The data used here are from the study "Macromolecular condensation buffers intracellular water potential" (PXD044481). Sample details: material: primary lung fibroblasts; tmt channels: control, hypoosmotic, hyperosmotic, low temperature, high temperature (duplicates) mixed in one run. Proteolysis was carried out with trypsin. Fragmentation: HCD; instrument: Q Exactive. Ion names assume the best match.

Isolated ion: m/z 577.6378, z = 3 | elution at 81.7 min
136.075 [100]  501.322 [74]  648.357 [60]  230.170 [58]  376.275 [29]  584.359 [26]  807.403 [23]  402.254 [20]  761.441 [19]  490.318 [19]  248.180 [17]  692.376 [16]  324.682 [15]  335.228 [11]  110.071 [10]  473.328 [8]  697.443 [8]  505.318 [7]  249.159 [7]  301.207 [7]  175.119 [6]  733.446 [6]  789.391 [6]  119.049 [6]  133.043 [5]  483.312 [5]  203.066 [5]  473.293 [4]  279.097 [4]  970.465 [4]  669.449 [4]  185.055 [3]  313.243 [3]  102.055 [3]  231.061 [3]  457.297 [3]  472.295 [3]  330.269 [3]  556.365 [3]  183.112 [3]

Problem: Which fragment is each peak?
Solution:
  136.075 immonium Y
  501.322 b_3
  648.357 b_4
  230.170 tag ion
  376.275 y_1
  584.359 b_4-64
  807.403 y_5
  402.254 b_2
  761.441 b_5
  490.318 y_2
  692.376 y_4
  473.328 a_3
  697.443 b_5-64
  301.207 b_1
  733.446 a_5
  789.391 y_5-18
  483.312 b_3-18
  203.066 DS internal
  473.293 y_2-17
  279.097 YD internal
  970.465 y_6
  185.055 DS-18 internal
  231.061 DD internal

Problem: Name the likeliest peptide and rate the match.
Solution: {"(+229.16)-ATVM(+15.99)LYDDSNK(+229.16)": "confident, 99%"}

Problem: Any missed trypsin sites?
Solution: The peptide contains none.

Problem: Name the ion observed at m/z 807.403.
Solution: The signal at m/z 807.403 is annotated y_5: the last 5 residues (DDSNK), charge 1+.

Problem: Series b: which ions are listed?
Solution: b1, b2, b3, b4 and b5.